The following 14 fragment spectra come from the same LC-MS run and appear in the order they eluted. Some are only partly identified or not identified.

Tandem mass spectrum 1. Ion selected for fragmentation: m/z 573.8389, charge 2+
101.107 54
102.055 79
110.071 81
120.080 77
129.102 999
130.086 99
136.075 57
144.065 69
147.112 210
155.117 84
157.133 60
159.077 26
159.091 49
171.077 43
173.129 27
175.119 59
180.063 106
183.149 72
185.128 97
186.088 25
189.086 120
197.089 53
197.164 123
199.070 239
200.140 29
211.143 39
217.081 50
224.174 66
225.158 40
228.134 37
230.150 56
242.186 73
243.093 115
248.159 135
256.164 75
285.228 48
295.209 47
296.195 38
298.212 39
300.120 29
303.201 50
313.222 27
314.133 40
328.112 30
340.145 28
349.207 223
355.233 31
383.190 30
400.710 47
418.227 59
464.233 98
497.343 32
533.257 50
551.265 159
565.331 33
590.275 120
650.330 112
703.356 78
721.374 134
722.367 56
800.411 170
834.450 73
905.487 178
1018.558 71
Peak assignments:
m/z 129.102: y_1-H2O
m/z 349.207: y_3
m/z 147.112: y_1
m/z 905.487: y_9
m/z 551.265: y_5
m/z 248.159: y_2
m/z 721.374: y_7
m/z 650.330: y_6
m/z 130.086: y_1-NH3
m/z 464.233: y_4
m/z 703.356: y_7-H2O
m/z 256.164: internal-ALA
m/z 242.186: b_2
m/z 834.450: y_8
m/z 224.174: b_2-H2O
m/z 230.150: y_2-H2O
m/z 101.107: a_1
m/z 533.257: y_5-H2O
m/z 285.228: a_3
m/z 295.209: b_3-H2O
m/z 225.158: b_2-NH3
m/z 298.212: internal-LAL
m/z 296.195: b_3-NH3
m/z 565.331: precursor-NH3^2+
m/z 497.343: b_5
m/z 355.233: internal-ALAV
m/z 313.222: b_3
Candidate: KLALAVSN(deam)TTK (0.99)
Molecular formula: C50H91N13O17
Calculated mass: 1145.6656 Da
Measured neutral mass: 1145.663 Da

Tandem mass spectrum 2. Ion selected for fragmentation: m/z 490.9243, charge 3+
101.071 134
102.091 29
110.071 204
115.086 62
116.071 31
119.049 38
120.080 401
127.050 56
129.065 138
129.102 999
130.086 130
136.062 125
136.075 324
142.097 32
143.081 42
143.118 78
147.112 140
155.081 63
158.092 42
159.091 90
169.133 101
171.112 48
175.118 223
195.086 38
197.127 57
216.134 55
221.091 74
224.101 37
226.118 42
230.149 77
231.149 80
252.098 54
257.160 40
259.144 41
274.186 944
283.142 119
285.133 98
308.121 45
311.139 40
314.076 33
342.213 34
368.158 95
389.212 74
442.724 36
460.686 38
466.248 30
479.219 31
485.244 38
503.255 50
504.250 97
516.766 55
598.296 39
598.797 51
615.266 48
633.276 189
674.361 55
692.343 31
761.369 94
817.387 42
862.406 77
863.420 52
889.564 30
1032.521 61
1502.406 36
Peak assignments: no ion series assigned
Candidate: not identified
Measured neutral mass: 1469.751 Da

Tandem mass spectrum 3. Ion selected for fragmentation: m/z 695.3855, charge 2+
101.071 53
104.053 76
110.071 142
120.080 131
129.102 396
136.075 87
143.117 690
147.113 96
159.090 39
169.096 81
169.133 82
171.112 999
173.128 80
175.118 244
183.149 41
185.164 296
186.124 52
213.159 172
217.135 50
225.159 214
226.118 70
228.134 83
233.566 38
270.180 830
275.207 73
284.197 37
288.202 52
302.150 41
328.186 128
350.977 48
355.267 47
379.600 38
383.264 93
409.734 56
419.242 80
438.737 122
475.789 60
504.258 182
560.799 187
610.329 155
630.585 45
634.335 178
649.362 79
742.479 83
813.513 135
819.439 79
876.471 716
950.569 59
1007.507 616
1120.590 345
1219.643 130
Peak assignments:
m/z 171.112: b_2
m/z 270.180: b_3
m/z 876.471: y_7
m/z 143.117: a_2
m/z 1007.507: y_8
m/z 1120.590: y_9
m/z 185.164: internal-VL-CO
m/z 175.118: y_1
m/z 560.799: y_9^2+
m/z 504.258: y_8^2+
m/z 634.335: y_5
m/z 213.159: internal-VL
m/z 610.329: y_10^2+
m/z 438.737: y_7^2+
m/z 383.264: b_4
m/z 419.242: y_3
m/z 104.053: imm. M
m/z 288.202: y_2
m/z 355.267: a_4
m/z 302.150: internal-LMG
Candidate: AVVLMGK(cam)NTMIR (0.75)
Measured neutral mass: 1388.756 Da

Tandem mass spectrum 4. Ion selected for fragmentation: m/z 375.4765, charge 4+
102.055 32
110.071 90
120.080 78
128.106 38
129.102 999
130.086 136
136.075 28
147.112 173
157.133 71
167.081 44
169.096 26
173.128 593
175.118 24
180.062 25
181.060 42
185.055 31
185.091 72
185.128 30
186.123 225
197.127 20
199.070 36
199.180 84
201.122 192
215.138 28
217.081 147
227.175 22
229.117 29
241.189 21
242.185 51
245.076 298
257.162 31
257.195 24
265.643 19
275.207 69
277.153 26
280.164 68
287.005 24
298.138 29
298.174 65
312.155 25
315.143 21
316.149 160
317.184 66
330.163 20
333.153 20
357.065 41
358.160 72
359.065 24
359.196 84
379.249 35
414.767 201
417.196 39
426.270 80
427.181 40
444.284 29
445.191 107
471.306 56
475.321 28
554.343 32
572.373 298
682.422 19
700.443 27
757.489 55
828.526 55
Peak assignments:
m/z 129.102: y_1-H2O
m/z 173.128: a_2
m/z 414.767: y_8^2+
m/z 201.122: b_2
m/z 147.112: y_1
m/z 316.149: b_3
m/z 130.086: y_1-NH3
m/z 445.191: b_4
m/z 358.160: internal-LDE
m/z 275.207: y_2
m/z 471.306: y_9^2+
m/z 757.489: y_7
m/z 828.526: y_8
m/z 427.181: b_4-H2O
m/z 417.196: a_4
m/z 379.249: y_7^2+
m/z 102.055: imm. E
m/z 298.138: b_3-H2O
m/z 257.195: y_2-H2O
Candidate: SLDEIIASK(me)PGVKK (0.80)
Measured neutral mass: 1497.877 Da

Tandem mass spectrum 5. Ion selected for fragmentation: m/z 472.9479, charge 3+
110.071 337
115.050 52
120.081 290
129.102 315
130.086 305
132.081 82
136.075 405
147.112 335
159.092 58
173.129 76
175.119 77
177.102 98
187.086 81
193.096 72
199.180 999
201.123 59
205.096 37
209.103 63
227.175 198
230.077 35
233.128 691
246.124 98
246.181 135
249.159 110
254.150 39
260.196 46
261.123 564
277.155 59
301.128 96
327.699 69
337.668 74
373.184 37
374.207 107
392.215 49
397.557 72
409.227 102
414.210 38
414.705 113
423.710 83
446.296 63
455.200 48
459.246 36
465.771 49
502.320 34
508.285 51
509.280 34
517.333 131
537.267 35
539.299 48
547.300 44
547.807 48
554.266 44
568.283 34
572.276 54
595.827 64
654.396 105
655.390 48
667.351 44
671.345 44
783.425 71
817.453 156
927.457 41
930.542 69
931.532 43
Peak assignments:
m/z 199.180: a_2
m/z 233.128: internal-PY-CO
m/z 261.123: internal-PY
m/z 136.075: imm. Y
m/z 110.071: imm. H
m/z 147.112: y_1
m/z 129.102: y_1-H2O
m/z 130.086: y_1-NH3
m/z 227.175: b_2
m/z 817.453: y_7
m/z 246.181: y_2
m/z 517.333: y_5
m/z 249.159: internal-YI-CO
m/z 374.207: internal-IPY
m/z 654.396: y_6
m/z 409.227: y_7^2+
m/z 301.128: internal-YH
m/z 173.129: y_3^2+
m/z 397.557: y_10^3+
m/z 327.699: y_6^2+
m/z 930.542: y_8
m/z 595.827: y_10^2+
m/z 446.296: y_4
m/z 209.103: internal-HA
m/z 277.155: internal-YI
m/z 201.123: internal-TV
m/z 465.771: y_8^2+
m/z 547.807: y_9^2+ isotope
m/z 547.300: y_9^2+
m/z 414.210: internal-IYH
m/z 537.267: internal-PYIY
Candidate: LIPYIYHATVVK (0.99)
Molecular formula: C70H109N15O16
Calculated mass: 1415.8177 Da
Measured neutral mass: 1415.822 Da

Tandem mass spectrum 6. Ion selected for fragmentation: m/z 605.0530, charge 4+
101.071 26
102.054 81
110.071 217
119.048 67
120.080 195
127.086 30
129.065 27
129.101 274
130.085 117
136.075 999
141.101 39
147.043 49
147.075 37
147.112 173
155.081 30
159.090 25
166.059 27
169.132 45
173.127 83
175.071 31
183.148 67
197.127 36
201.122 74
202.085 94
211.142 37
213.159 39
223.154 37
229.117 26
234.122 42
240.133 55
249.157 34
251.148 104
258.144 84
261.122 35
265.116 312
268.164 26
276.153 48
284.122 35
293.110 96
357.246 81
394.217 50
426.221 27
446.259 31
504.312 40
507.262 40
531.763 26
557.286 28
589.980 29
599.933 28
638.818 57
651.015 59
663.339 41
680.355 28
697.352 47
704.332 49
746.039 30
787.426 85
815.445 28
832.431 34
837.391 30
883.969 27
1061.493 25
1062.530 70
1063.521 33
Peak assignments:
m/z 136.075: imm. Y
m/z 265.116: a_2
m/z 129.101: y_1-H2O
m/z 110.071: imm. H
m/z 147.112: y_1
m/z 130.085: y_1-NH3
m/z 251.148: internal-HI
m/z 293.110: b_2
m/z 258.144: y_2-H2O
m/z 102.054: imm. E
m/z 201.122: internal-EV-CO
m/z 1062.530: y_9
m/z 651.015: y_17^3+
m/z 704.332: y_6
m/z 276.153: y_2
m/z 213.159: internal-VL
m/z 147.075: internal-SS-CO
m/z 223.154: internal-HI-CO
m/z 832.431: y_7
m/z 175.071: internal-SS
m/z 815.445: y_14^2+
m/z 883.969: y_15^2+
m/z 229.117: internal-EV
m/z 531.763: y_9^2+
Candidate: YESSPSHIE(me)VVLTEKAEEVEK (0.35)
Measured neutral mass: 2416.183 Da

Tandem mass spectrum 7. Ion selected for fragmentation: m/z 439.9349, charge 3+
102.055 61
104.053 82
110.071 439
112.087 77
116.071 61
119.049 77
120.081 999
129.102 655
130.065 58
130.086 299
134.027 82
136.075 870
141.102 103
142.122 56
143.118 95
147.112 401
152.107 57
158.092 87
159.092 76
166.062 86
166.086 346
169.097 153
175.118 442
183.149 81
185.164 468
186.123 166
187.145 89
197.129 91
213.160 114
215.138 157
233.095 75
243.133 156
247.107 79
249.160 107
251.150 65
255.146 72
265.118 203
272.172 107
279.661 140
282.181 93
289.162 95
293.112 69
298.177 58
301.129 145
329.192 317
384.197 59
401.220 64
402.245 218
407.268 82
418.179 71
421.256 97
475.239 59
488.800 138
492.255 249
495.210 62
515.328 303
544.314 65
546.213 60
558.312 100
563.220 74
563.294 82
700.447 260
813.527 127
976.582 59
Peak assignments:
m/z 136.075: imm. Y
m/z 185.164: a_2
m/z 175.118: y_1
m/z 515.328: y_4
m/z 700.447: y_5
m/z 402.245: y_3
m/z 488.800: y_7^2+
m/z 813.527: y_6
m/z 213.160: b_2
m/z 289.162: y_2
m/z 158.092: y_1-NH3
m/z 407.268: y_6^2+
m/z 112.087: imm. R-NH3
m/z 544.314: y_8-H2O^2+
m/z 102.055: imm. E
m/z 976.582: y_7
Candidate: VLEYLK(cam)ILNR (0.75)
Measured neutral mass: 1316.783 Da

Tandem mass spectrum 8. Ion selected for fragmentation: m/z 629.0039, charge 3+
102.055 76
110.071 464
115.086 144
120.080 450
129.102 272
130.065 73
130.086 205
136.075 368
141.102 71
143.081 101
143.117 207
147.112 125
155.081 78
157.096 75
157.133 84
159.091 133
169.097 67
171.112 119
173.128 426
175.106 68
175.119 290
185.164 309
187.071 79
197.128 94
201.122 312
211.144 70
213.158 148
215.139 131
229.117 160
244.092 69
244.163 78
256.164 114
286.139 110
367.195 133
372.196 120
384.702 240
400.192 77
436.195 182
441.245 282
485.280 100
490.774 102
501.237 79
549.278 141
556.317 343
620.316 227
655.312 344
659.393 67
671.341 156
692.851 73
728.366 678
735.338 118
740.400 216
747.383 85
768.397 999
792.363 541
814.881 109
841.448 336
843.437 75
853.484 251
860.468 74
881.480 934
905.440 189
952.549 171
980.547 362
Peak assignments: no ion series assigned
Candidate: no peptide assigned
Measured neutral mass: 1883.990 Da

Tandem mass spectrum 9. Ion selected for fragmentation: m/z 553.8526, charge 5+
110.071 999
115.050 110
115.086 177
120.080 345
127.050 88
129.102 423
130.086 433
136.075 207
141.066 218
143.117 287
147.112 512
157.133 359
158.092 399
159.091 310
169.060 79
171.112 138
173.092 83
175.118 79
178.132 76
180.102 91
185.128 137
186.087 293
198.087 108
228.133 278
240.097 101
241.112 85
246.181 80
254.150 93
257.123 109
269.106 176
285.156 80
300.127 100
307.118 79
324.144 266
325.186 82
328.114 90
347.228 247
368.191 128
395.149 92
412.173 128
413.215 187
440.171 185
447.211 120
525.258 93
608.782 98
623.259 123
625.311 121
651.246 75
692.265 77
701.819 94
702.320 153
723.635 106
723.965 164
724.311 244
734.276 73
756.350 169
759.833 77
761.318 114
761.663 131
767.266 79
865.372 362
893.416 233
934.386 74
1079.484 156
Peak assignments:
m/z 110.071: imm. H
m/z 147.112: y_1
m/z 130.086: y_1-NH3
m/z 129.102: y_1-H2O
m/z 158.092: internal-NA-CO
m/z 865.372: y_13^2+
m/z 157.133: internal-AL-CO
m/z 159.091: imm. W
m/z 186.087: internal-NA
m/z 143.117: internal-GI-CO
m/z 228.133: b_3
m/z 324.144: internal-WH
m/z 347.228: y_3
m/z 893.416: y_7
m/z 136.075: imm. Y
m/z 413.215: b_5
m/z 440.171: internal-GNMH
m/z 269.106: internal-MH
m/z 756.350: y_6
m/z 723.965: y_17^3+ isotope
m/z 1079.484: y_8
m/z 702.320: y_10^2+ isotope
m/z 171.112: internal-GI
m/z 185.128: internal-AL
m/z 625.311: y_5
m/z 447.211: y_7^2+
m/z 115.050: b_2
m/z 257.123: internal-NAA
m/z 723.635: y_17^3+
m/z 608.782: y_9^2+
m/z 701.819: y_10^2+
m/z 328.114: internal-PDD
m/z 241.112: internal-MH-CO
m/z 246.181: y_2
m/z 285.156: internal-GIN
m/z 651.246: internal-PDDWH
Candidate: GGINAALGNMHPDDWHWHMYDTVK (0.99)
Molecular formula: C123H173N35O35S2
Calculated mass: 2764.2275 Da
Measured neutral mass: 2764.227 Da

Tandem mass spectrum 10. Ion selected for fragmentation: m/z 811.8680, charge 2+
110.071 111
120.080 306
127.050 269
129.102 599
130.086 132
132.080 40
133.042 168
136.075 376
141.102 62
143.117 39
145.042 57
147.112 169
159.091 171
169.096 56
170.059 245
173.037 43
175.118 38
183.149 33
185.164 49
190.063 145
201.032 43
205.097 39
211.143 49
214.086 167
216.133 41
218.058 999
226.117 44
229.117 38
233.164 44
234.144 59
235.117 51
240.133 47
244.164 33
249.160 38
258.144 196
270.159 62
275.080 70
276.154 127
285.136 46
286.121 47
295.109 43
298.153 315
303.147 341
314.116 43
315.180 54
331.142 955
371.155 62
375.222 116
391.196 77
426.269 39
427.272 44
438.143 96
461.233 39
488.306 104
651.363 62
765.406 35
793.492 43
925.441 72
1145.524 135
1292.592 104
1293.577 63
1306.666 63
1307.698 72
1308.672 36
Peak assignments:
m/z 218.058: b_2
m/z 331.142: b_3
m/z 129.102: y_1-H2O
m/z 136.075: imm. Y
m/z 303.147: a_3
m/z 120.080: imm. F
m/z 258.144: y_2-H2O
m/z 147.112: y_1
m/z 133.042: a_1
m/z 190.063: a_2
m/z 1145.524: y_9
m/z 130.086: y_1-NH3
m/z 276.154: y_2
m/z 375.222: y_3
m/z 488.306: y_4
m/z 1292.592: y_10
m/z 438.143: internal-YC(cam)N
m/z 391.196: internal-NYL
m/z 925.441: y_7
m/z 275.080: internal-C(cam)N
m/z 651.363: y_5
m/z 205.097: internal-FG
m/z 229.117: internal-VE
m/z 765.406: y_6
Candidate: C(cam)GIFGYC(cam)NYLVEK (0.99)
Molecular formula: C73H107N17O21S2
Calculated mass: 1621.7269 Da
Measured neutral mass: 1621.721 Da

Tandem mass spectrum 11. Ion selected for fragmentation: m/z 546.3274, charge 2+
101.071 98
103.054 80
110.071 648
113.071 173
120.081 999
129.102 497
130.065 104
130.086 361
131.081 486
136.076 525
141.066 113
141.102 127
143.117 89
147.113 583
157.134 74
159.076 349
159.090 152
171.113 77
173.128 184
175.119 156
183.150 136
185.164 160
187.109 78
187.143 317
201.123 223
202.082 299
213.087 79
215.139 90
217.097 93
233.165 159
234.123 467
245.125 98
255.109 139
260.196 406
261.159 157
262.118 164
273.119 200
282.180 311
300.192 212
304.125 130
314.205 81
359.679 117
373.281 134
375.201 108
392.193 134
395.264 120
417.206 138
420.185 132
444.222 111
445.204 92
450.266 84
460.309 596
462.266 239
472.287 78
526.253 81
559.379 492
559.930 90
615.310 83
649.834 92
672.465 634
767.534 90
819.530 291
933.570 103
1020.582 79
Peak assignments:
m/z 120.081: imm. F
m/z 672.465: y_6
m/z 460.309: y_4
m/z 147.113: y_1
m/z 129.102: y_1-H2O
m/z 559.379: y_5
m/z 131.081: a_2
m/z 234.123: internal-NF-CO
m/z 260.196: y_2
m/z 130.086: y_1-NH3
m/z 159.076: b_2
m/z 282.180: internal-LVS-H2O
m/z 202.082: internal-SN
m/z 819.530: y_7
m/z 201.123: internal-SL
m/z 300.192: internal-LVS
m/z 273.119: b_3
m/z 173.128: internal-SL-CO
m/z 262.118: internal-NF
m/z 233.165: internal-FL-CO
m/z 261.159: internal-FL
m/z 255.109: b_3-H2O
m/z 392.193: a_4
m/z 373.281: y_3
m/z 420.185: b_4
m/z 141.066: b_2-H2O
m/z 375.201: internal-NFL
m/z 933.570: y_8
m/z 245.125: a_3
m/z 615.310: b_6-NH3
m/z 314.205: internal-SLL
m/z 187.109: internal-VS
Candidate: ASNFLVSLLK (0.99)
Molecular formula: C51H86N12O14
Calculated mass: 1090.6386 Da
Measured neutral mass: 1090.640 Da

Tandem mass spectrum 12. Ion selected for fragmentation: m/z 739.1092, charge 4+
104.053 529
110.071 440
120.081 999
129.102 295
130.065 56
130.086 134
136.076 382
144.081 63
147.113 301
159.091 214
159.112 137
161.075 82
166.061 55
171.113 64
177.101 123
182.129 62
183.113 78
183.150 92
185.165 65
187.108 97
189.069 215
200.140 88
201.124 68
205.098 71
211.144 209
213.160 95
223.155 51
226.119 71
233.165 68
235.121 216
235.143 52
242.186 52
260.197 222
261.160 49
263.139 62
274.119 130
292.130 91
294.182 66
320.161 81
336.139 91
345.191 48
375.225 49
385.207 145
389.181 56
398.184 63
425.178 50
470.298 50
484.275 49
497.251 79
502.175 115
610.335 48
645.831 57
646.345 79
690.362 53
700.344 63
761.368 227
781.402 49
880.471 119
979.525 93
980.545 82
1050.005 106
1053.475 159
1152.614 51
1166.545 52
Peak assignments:
m/z 120.081: imm. F
m/z 104.053: imm. M
m/z 110.071: imm. H
m/z 136.076: imm. Y
m/z 147.113: y_1
m/z 129.102: y_1-H2O
m/z 761.368: y_7
m/z 260.197: y_2
m/z 235.121: internal-PH
m/z 189.069: b_2
m/z 159.091: imm. W
m/z 211.144: internal-LP
m/z 1053.475: y_9
m/z 159.112: internal-SV-CO
m/z 130.086: y_1-NH3
m/z 274.119: internal-GFS-H2O
m/z 177.101: internal-GF-CO
m/z 502.175: internal-PSSDD
m/z 1050.005: y_17^2+
m/z 187.108: internal-SV
m/z 213.160: internal-VI
m/z 183.150: internal-LP-CO
m/z 336.139: b_3
m/z 292.130: internal-GFS
m/z 161.075: a_2
m/z 320.161: internal-VYG
m/z 497.251: internal-PHYV
m/z 205.098: internal-GF
m/z 185.165: internal-VI-CO
m/z 171.113: internal-GL
m/z 398.184: internal-PHY
m/z 700.344: y_17^3+
m/z 263.139: internal-VY
m/z 235.143: internal-VY-CO
m/z 242.186: y_2-H2O
m/z 1166.545: y_10
m/z 375.225: y_3
m/z 610.335: internal-PHYVI
Candidate: MGFSVYGLPHYVIWHIYEPSSDDLK (0.90)
Molecular formula: C140H197N31O38S
Calculated mass: 2952.4157 Da
Measured neutral mass: 2952.408 Da

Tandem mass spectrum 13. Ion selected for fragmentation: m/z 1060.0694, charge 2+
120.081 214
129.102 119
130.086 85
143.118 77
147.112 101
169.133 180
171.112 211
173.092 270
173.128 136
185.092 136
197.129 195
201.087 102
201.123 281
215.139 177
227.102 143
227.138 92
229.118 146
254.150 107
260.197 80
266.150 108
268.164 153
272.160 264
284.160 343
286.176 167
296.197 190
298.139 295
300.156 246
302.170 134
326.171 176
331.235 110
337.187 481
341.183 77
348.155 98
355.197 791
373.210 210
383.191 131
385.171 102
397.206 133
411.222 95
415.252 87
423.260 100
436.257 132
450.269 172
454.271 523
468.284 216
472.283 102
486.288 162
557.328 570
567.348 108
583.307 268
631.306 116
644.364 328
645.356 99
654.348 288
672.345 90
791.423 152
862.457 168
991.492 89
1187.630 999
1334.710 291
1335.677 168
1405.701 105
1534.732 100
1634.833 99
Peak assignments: no ion series assigned
Candidate: no peptide assigned
Measured neutral mass: 2118.124 Da

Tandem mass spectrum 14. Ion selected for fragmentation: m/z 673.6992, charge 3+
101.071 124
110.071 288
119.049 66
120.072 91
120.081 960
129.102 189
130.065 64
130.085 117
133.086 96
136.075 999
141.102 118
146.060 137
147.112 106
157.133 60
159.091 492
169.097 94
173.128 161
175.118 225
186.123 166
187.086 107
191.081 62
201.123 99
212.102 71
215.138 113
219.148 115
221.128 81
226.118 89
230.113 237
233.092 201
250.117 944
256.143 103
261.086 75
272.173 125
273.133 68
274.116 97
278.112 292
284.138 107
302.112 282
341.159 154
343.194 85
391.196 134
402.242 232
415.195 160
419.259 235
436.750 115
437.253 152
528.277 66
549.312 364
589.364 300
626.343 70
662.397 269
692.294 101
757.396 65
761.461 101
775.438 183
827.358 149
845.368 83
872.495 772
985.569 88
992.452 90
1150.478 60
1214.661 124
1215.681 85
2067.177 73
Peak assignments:
m/z 136.075: imm. Y
m/z 250.117: a_2
m/z 872.495: y_7
m/z 159.091: imm. W
m/z 589.364: y_5
m/z 278.112: b_2
m/z 302.112: internal-DW
m/z 230.113: internal-TQ
m/z 419.259: y_3
m/z 129.102: y_1-H2O
m/z 775.438: y_6
m/z 415.195: internal-LDW
m/z 341.159: internal-PWG
m/z 391.196: b_3
m/z 101.071: imm. Q
m/z 130.085: y_1-NH3
m/z 436.750: y_7^2+
m/z 215.138: internal-IT
m/z 284.138: internal-PW
m/z 147.112: y_1
m/z 256.143: internal-PW-CO
m/z 692.294: b_5
m/z 274.116: internal-DW-CO
m/z 985.569: y_8
m/z 343.194: internal-ITQ
m/z 261.086: b_2-NH3
m/z 212.102: internal-TQ-H2O
m/z 528.277: internal-LDWI
Candidate: NYLDWITQLPWGLK(cam)SK (0.75)
Measured neutral mass: 2018.076 Da

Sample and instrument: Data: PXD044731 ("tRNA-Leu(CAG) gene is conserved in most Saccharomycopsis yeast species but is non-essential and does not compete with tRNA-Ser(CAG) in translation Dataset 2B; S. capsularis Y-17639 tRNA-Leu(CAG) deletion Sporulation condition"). Sample species: Saccharomycopsis capsularis. The study asks whether the conserved tRNA-Leu(CAG) gene in Saccharomycopsis yeasts, which translate CUG as serine, contributes to translation, particularly during sporulation. This dataset covers a tRNA-Leu(CAG) deletion strain of S. capsularis grown under sporulation conditions, analysed by shotgun proteomics to check how CUG codons are translated. Conditions of this sample: strain: NRRL Y-17639; genotype: tRNA-Leu(CAG) deletion; material: cells; treatment: sporulation condition; medium: YM agar; time: 24 days at 25 °C. Protease: trypsin. Tandem mass spectra were obtained on Q Exactive by means of HCD fragmentation.